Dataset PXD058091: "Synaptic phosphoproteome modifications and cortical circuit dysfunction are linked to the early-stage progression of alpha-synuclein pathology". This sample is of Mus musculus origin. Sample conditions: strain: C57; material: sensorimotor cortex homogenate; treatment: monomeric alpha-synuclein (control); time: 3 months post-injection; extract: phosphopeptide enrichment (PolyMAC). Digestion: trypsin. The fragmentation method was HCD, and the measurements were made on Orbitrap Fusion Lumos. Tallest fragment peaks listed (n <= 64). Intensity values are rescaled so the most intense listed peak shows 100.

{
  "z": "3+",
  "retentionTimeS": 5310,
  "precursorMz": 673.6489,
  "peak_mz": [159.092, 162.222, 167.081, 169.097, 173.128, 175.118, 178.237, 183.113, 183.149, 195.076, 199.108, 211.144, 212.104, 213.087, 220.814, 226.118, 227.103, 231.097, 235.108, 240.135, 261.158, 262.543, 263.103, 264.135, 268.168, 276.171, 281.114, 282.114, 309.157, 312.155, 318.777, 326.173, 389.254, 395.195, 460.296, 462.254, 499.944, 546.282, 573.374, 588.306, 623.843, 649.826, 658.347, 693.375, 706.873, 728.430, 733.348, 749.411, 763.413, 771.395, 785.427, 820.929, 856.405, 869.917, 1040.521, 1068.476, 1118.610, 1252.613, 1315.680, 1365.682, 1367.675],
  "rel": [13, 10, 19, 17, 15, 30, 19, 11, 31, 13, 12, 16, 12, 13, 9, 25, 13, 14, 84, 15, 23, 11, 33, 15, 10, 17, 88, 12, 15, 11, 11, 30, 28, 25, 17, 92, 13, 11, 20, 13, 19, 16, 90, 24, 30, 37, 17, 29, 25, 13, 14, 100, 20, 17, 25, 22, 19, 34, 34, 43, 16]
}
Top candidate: KFLALMREEGAS(ph)PLDFD, 0.99
PTMs: phosphorylation on S12
Molecular formula: C87H136N21O30PS
Calculated monoisotopic mass: 2017.9220 Da
Intensity explained: 38%
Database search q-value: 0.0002
Protein: Vesicle-fusing ATPase (Nsf, P46460)
Location: 728-744
Taxon: Mus musculus
Ion assignments: 263.103 = y2-H2O+ | 276.171 = b2+ | 281.114 = y2+ | 326.173 = internal PLD | 389.254 = b3+ | 460.296 = b4+ | 573.374 = b5+ | 588.306 = b10++ | 623.843 = b11++ | 658.347 = b12-H3PO4++ | 706.873 = b13-H3PO4++ | 763.413 = b14-H3PO4++ | 820.929 = b15-H3PO4++ | 869.917 = b15++ | 1118.610 = b9+ | 1315.680 = b12-H3PO4+